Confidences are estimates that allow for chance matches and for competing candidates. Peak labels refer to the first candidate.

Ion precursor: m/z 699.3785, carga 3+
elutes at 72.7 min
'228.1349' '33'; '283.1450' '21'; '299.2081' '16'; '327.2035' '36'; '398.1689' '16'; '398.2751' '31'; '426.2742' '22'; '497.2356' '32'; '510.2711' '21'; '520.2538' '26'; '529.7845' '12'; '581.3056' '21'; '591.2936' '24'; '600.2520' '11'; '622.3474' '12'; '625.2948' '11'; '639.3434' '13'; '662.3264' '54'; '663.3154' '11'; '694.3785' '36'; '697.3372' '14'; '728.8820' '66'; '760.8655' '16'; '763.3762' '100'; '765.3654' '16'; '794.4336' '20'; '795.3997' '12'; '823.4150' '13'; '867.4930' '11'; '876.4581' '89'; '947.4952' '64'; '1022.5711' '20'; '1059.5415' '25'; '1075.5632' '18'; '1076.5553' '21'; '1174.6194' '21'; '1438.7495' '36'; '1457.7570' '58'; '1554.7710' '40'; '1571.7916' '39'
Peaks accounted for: 520.2538 [y5] | 591.2936 [y6 +A] | 662.3264 [y7 +A] | 763.3762 [y8 +T] | 876.4581 [y9 +I] | 947.4952 [y10 +A] | 1075.5632 [y11 +Q] | 1174.6194 [y12 +V] | 728.8820 [y15^2 +PGQ] | 1571.7916 [y16 +D] | 228.1349 [b3 +GVA] | 327.2035 [b4 +V] | 426.2742 [b5 +V] | 794.4336 [b9] | 1438.7495 [y15-18] | 1554.7710 [y16-17] | 622.3474 [b7-18] | 299.2081 [a4] | 398.2751 [a5] | 398.1689 [int(DPGQ)] | 581.3056 [int(PGQVQA)]
Assignment: GVAVVVDPGQVQAITAANGMAK [firm]
Modifications: none | Chemical formula: C90H154N26O29S | Precursor mass error: +2.0 ppm | Intensity explained: 68% | Cleavages seen: 14 of 21 | Precursor neutral mass: 2095.114 Da

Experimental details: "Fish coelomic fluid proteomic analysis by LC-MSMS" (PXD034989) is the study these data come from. Cleavage enzyme: trypsin. Instrument | timsTOF Pro.